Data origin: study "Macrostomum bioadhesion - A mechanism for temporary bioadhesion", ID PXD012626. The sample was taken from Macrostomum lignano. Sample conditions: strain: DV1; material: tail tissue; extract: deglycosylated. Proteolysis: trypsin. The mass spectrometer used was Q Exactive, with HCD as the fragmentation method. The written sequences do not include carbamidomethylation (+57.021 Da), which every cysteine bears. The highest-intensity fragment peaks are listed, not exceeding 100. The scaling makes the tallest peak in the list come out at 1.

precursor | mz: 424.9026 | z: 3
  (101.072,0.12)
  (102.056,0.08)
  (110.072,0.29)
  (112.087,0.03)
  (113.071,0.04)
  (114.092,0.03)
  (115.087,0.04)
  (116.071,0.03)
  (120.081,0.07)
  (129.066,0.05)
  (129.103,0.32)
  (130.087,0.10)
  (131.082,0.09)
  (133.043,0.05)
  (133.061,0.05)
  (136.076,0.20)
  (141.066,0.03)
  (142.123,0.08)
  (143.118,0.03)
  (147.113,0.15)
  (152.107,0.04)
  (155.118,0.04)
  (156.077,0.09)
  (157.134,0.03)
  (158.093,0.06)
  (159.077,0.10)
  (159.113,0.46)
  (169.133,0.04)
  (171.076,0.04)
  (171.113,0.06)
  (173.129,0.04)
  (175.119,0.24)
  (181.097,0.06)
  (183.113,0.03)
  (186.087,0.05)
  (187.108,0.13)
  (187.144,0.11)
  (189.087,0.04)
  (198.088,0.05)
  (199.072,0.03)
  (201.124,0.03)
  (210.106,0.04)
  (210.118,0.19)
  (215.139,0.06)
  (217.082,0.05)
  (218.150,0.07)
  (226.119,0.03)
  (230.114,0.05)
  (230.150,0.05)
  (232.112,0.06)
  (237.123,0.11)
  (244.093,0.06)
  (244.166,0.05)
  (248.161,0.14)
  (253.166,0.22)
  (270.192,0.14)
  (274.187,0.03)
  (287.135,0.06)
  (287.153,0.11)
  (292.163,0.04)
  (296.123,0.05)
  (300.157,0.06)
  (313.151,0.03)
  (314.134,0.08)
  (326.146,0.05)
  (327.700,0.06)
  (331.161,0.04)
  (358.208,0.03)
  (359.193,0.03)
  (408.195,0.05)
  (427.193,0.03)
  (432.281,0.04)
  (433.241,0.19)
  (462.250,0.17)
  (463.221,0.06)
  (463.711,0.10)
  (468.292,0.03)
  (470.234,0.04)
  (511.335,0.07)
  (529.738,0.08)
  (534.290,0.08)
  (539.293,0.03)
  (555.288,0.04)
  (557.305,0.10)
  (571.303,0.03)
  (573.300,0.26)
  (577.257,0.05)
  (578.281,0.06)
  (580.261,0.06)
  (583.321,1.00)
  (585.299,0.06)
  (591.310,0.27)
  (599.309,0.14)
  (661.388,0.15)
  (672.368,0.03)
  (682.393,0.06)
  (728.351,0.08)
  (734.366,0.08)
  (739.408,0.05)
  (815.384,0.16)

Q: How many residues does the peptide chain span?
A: The peptide is 12 residues long.

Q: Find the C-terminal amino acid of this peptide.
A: It is lysine (K).

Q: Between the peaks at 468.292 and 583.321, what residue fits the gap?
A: Delta = 115.029; match: aspartate (D) (residue mass 115.027).

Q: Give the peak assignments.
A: 101.072 is Imm-Q, 112.087 is Imm-R-NH3, 116.071 is y2-NH3++, 129.103 is y1-H2O, 130.087 is y1-NH3, 147.113 is y1, 175.119 is b3-H2O++, 230.150 is y2-H2O, 248.161 is y2, 253.166 is b2-NH3, 270.192 is b2, 287.135 is internal-TGQ, 287.153 is y6-H2O++, 292.163 is b5++, 296.123 is internal-PTD-H2O, 314.134 is internal-PTD, 358.208 is y3-H2O, 359.193 is y3-NH3, 433.241 is y4, 468.292 is b4, 470.234 is internal-RPTD, 534.290 is y5, 555.288 is b11-NH3++, 571.303 is y11-H2O++, 573.300 is y6-H2O, 583.321 is b5, 591.310 is y6, 672.368 is y7-H2O, 682.393 is b6, 739.408 is b7

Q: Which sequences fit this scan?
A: IRPTDVGTGQTK
Confidence: confident, 99%
Close rivals: n/a